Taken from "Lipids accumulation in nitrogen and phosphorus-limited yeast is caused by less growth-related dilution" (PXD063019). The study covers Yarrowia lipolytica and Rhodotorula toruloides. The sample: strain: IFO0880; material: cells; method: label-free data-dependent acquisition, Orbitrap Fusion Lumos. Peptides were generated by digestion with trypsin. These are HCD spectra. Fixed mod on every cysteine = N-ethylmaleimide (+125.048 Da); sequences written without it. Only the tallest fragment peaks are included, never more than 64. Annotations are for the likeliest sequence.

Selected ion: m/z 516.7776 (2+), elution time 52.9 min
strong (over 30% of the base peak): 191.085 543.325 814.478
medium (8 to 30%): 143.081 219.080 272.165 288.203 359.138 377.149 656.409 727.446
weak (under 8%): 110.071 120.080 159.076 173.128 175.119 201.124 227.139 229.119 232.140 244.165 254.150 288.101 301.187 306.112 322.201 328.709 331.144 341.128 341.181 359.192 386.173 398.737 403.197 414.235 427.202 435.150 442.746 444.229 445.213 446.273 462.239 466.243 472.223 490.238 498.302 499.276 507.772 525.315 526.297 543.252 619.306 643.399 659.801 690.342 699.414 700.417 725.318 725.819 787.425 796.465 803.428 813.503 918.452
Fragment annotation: 159.08 internal SA, 175.12 y1, 191.09 a2, 219.08 b2, 232.14 y2, 272.17 y5²⁺, 288.10 b3-H2O, 306.11 b3, 328.71 y6²⁺, 359.14 b4-H2O, 377.15 b4, 398.74 y8-H2O²⁺, 446.27 y4, 462.24 a5, 472.22 b5-H2O, 490.24 b5, 507.77 parent-H2O²⁺, 525.32 y5-H2O, 526.30 y5-NH3, 543.33 y5, 656.41 y6, 727.45 y7, 796.47 y8-H2O, 814.48 y8
Peptide candidates:
1. SMSALPTLGR	99%
Backbone bonds with an ion: 7 of 9
Residues whose order the peaks leave open: S1-M2, T7-L8
Likely also present: IDIAELSDR [z=2] - 229.12 b2, 619.31 y5, 690.34 y6, 803.43 y7, 918.45 y8